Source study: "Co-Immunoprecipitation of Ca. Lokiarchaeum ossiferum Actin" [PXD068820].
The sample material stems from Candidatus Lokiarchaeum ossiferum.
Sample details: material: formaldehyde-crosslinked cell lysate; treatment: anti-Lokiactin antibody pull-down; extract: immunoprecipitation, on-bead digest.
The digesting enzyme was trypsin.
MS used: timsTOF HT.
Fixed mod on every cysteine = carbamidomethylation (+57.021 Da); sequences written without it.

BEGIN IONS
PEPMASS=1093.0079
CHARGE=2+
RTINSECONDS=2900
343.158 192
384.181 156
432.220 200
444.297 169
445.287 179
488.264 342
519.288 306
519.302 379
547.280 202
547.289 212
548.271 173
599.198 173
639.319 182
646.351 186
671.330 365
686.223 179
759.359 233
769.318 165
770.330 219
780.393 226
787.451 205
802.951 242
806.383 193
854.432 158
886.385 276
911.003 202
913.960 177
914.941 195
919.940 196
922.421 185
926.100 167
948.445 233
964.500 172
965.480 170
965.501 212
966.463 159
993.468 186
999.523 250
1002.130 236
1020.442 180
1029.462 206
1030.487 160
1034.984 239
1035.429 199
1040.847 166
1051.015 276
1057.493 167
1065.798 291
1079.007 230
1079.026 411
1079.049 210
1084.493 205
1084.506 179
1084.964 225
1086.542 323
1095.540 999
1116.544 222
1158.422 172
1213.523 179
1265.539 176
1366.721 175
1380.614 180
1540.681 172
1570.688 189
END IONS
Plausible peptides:
1. GAYGVVVCDADNPEYMVVAR, probable
PTMs: only the fixed ones
Chemical formula: C94H145N25O31S2
Monoisotopic mass: 2183.9980 Da
Share of listed intensity explained: 9%
From protein: glutamine--fructose-6-phosphate transaminase (isomerizing) (NEF87_001824, A0ABY6HSU1)
Location: 159-178
Taxon: Candidatus Lokiarchaeum
Peak annotations:
* 444.297 = y4
* 547.289 = b6
* 646.351 = b7
* 770.330 = y13(2+)
* 806.383 = b8
* 964.500 = y8
* 1084.493 = p-NH3(2+)